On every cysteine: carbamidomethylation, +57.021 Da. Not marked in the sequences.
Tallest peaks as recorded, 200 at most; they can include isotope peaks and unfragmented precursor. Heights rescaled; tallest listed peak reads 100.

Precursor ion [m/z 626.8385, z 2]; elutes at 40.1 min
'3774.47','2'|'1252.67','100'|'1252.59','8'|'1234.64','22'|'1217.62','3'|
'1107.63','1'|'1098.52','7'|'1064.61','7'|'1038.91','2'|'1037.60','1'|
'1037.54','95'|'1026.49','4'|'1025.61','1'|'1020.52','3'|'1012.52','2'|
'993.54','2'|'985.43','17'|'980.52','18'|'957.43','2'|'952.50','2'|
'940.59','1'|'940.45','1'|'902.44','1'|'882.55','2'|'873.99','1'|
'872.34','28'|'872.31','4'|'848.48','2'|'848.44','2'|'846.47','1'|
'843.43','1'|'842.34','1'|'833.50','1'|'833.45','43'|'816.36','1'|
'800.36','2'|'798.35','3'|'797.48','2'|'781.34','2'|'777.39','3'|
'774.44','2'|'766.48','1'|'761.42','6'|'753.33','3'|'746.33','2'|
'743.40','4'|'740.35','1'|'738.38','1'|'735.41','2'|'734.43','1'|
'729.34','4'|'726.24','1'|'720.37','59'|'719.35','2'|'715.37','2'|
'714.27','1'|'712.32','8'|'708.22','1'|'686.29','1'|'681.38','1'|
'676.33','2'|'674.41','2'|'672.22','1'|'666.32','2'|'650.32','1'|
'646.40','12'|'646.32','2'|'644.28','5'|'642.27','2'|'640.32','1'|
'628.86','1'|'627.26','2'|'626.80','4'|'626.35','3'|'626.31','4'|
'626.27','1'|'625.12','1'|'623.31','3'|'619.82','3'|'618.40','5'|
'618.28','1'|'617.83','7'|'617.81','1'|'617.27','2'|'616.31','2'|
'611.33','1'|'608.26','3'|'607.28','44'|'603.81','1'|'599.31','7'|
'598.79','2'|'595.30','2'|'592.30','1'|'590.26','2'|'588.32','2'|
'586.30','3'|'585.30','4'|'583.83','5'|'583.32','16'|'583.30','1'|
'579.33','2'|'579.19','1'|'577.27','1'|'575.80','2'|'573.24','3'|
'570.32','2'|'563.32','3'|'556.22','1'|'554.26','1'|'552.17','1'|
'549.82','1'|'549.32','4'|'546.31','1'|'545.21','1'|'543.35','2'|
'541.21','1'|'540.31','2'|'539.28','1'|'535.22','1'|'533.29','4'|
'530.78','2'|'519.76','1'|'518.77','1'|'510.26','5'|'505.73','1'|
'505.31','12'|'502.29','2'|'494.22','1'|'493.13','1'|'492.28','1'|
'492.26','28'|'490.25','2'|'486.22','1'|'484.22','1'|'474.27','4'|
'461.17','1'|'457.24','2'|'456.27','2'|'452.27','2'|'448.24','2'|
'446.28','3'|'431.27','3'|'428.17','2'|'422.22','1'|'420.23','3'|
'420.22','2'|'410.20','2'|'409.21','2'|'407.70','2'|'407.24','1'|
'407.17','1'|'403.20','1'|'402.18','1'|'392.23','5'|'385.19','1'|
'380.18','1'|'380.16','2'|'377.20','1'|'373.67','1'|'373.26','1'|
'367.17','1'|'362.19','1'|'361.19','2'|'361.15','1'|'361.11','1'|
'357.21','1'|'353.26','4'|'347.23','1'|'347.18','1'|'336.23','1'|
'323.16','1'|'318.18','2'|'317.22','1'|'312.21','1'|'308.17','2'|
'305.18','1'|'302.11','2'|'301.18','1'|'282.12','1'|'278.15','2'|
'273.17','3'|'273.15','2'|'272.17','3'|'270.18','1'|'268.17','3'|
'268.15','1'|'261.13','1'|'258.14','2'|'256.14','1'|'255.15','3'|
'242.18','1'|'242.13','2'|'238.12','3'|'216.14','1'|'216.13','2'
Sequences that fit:
#1 SKGFLIDGYPR 0.99
Mods: none
Calculated monoisotopic mass: 1251.6612 Da
Mass error: +1.0 ppm
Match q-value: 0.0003
Measured neutral mass: 1251.662 Da
Stretches of unproven order: G8-Y9, P10-R11
Identified fragments: 216.14 b2 | 255.15 b3-H2O | 272.17 y2 | 273.15 b3 | 392.23 a4 | 403.20 b4-NH3 | 420.22 b4 | 431.27 int GFLI | 492.26 y4 | 530.78 b10-H2O²⁺ | 583.32 y10²⁺ | 607.28 y5 | 720.37 y6 | 761.42 b7 | 833.45 y7 | 980.52 y8 | 1020.52 y9-NH3 | 1037.54 y9 | 1252.67 precursor

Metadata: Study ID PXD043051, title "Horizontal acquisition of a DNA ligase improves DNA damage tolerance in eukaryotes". Source species: Adineta vaga. Digestion: trypsin. Recorded on timsTOF Pro.